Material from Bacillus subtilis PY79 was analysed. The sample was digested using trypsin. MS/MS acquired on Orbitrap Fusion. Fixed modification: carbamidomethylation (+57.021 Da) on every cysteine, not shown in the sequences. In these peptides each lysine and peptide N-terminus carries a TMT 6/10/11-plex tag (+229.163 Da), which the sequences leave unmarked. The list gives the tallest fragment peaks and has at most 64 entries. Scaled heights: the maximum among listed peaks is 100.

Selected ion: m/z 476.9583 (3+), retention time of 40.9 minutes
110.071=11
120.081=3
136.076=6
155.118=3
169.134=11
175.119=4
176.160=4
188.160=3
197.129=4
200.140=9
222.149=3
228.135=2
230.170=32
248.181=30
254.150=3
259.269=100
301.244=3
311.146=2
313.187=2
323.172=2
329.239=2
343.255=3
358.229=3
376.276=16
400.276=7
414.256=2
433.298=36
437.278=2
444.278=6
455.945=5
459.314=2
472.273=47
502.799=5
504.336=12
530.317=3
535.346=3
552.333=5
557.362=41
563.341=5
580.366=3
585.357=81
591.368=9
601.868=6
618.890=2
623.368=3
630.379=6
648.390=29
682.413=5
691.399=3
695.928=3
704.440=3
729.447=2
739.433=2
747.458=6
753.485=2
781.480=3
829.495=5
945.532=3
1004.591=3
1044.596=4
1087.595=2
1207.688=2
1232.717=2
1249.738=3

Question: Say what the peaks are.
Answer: 585.357 (b5), 472.273 (b4), 557.362 (a5), 433.298 (y2), 230.170 (tag ion), 648.390 (y5), 376.276 (y1), 504.336 (y3), 169.134 (PV-28 internal), 591.368 (y4), 630.379 (y5-18), 444.278 (a4), 747.458 (y6), 682.413 (b6), 197.129 (PV internal), 254.150 (PVG internal), 781.480 (b7), 358.229 (b2), 753.485 (a7), 228.135 (GGL internal), 729.447 (y6-18)

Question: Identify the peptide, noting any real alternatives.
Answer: GAGGLPVGSAGK
Confidence: 0.99

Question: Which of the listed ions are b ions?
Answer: b2, b4, b5, b6 and b7.

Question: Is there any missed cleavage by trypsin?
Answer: Zero.

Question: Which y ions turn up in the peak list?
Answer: y1, y2, y3, y4, y5 and y6.